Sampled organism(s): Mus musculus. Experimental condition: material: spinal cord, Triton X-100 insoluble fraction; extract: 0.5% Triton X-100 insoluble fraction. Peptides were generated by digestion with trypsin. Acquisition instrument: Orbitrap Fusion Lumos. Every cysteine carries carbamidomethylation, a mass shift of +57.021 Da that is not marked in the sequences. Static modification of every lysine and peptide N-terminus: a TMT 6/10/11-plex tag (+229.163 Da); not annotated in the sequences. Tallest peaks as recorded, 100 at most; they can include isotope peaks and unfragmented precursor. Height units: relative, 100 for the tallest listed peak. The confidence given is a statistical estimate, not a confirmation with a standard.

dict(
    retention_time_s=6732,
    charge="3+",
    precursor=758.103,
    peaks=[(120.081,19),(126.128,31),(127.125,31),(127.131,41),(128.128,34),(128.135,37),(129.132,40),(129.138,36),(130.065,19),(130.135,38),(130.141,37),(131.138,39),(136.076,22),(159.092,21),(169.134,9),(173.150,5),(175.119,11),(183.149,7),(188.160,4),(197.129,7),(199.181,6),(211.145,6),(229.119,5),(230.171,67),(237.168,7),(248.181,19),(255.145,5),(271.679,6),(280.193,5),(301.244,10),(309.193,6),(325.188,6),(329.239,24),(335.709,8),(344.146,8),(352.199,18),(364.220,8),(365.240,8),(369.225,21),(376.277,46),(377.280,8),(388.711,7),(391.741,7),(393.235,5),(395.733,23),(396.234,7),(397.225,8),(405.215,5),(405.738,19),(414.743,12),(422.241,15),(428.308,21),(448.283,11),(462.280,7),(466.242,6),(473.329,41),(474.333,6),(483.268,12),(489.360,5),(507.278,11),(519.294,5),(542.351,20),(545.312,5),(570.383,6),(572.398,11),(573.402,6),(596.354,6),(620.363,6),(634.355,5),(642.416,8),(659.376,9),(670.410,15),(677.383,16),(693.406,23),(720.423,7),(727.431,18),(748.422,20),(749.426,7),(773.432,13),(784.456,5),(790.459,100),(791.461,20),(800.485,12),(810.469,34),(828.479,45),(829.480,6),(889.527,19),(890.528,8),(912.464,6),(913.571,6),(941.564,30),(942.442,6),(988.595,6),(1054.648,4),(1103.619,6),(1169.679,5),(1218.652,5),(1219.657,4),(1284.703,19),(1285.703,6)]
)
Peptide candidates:
1. VVNQGTLLDDVVPPINPPR, probability 0.99
Mods: only the fixed ones | Chemical formula: C99[13C]4H171N26[15N]O30 | Calculated mass: 2271.2790 Da | Explained intensity: 70% | Backbone bonds with an ion: 17 of 18 | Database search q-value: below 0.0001 | From protein: Calmegin (Clgn, P52194) | Residues: 247-265 | Species: Mus musculus | Precursor neutral mass: 2271.287 Da | Order not fixed by the main ion series: none
Fragment assignments:
- 175.119: y1 +R
- 369.225: y3 +PP
- 483.268: y4 +N
- 596.354: y5 +I
- 693.406: y6 +P
- 790.459: y7 +P
- 395.733: y7^2
- 889.527: y8 +V
- 988.595: y9 +V
- 1103.619: y10 +D
- 1218.652: y11 +D
- 773.432: y14^2 +TLL
- 329.239: b1 +V
- 428.308: b2 +V
- 542.351: b3 +N
- 670.410: b4 +Q
- 727.431: b5 +G
- 828.479: b6 +T
- 941.564: b7 +L
- 1054.648: b8 +L
- 1169.679: b9 +D
- 1284.703: b10 +D
- 255.145: y2-NH3
- 352.199: y3-NH3
- 466.242: y4-NH3
- 810.469: b6-H2O
- 301.244: a1
- 642.416: a4
- 800.485: a6
- 913.571: a7
- 169.134: int VP-CO
- 183.149: int PI-CO
- 197.129: int VP
- 211.145: int PI
- 229.119: int LD
- 325.188: int PIN
- 344.146: int LDD
- 422.241: int PPIN
- 519.294: int PPINP
- 230.171: tag ion
- 126.128: reporter ion
- 127.125: reporter ion
- 127.131: reporter ion
- 128.128: reporter ion
- 128.135: reporter ion
- 129.132: reporter ion
- 129.138: reporter ion
- 130.135: reporter ion
- 130.141: reporter ion
- 131.138: reporter ion
- 396.234: y7^2 13C
- 791.461: y7 13C
- 829.480: b6 13C
- 890.528: y8 13C
- 1219.657: y11 13C
- 1285.703: b10 13C